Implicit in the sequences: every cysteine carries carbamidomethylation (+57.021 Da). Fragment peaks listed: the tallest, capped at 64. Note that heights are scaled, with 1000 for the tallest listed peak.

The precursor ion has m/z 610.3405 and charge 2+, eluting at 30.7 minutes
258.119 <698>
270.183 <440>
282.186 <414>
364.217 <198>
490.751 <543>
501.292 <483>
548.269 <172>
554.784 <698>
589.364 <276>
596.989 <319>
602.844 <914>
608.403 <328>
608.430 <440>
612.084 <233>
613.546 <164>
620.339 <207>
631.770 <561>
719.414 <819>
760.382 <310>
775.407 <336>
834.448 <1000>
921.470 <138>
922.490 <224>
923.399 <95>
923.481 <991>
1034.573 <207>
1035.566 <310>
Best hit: GKLSDFGVQLR
Estimated confidence: fairly high, 90%
Alternative assignments: none close
Chemical formula: C54H90N16O16 | Calculated mass: 1218.6721 Da | Explained intensity: 22% | Bonds covered: 4 of 10 | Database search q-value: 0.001 | Protein match: Small ribosomal subunit protein uS4 (rpsD, Q57DS5) | Residues: 43-53 | Organism: Brucella abortus | Observed mass: 1218.666 Da
Ion assignments: 282.186 b3-17, 719.414 y6, 834.448 y7, 921.470 y8, 1034.573 y9

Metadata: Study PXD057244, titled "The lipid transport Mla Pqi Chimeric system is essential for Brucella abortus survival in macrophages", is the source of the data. The sample under study is from Brucella abortus. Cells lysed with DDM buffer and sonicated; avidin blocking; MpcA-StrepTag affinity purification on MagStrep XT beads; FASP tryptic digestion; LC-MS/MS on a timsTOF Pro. Experimental condition: material: cell lysate; extract: Strep-tag affinity pull-down of MpcA (MagStrep XT beads). Enzyme: trypsin. MS instrument: timsTOF Pro.